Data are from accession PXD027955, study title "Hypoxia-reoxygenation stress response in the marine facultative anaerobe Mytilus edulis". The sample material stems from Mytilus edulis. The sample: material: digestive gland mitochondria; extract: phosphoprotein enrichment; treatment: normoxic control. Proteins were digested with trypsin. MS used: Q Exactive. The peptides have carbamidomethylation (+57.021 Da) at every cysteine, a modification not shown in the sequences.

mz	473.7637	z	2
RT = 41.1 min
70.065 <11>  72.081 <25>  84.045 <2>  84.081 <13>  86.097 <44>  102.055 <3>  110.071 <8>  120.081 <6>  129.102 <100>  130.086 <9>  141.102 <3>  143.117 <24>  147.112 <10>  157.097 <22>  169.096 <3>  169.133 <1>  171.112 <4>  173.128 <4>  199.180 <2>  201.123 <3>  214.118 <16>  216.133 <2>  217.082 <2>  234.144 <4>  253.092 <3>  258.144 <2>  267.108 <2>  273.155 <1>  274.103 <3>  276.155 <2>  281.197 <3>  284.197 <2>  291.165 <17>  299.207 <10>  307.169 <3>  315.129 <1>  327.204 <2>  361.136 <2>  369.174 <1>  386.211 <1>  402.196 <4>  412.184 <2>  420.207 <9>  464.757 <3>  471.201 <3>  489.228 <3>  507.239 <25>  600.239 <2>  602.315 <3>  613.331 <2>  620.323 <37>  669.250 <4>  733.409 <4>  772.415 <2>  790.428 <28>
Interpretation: GVGIISEGSK, 0.99
PTMs: none | Monoisotopic mass: 945.5131 Da | Precursor error: -0.3 ppm | Bond coverage: 8 of 9 | Observed mass: 945.513 Da
Peak identities: [(147.112, "y1"), (234.144, "y2"), (291.165, "y3"), (420.207, "y4"), (507.239, "y5"), (620.323, "y6"), (733.409, "y7"), (790.428, "y8"), (157.097, "b2"), (214.118, "b3"), (327.204, "b4"), (130.086, "y1-17"), (216.133, "y2-18"), (273.155, "y3-18"), (402.196, "y4-18"), (489.228, "y5-18"), (602.315, "y6-18"), (772.415, "y8-18"), (129.102, "a2"), (299.207, "a4"), (464.757, "p-18^2"), (143.117, "internal-GI-28"), (171.112, "internal-GI"), (173.128, "internal-IS-28"), (201.123, "internal-IS"), (217.082, "internal-SE"), (274.103, "internal-SEG"), (284.197, "internal-GII"), (361.136, "internal-SEGS"), (72.081, "imm. V"), (84.045, "imm. E-18"), (84.081, "imm. K-17"), (86.097, "imm. L/I"), (102.055, "imm. E")]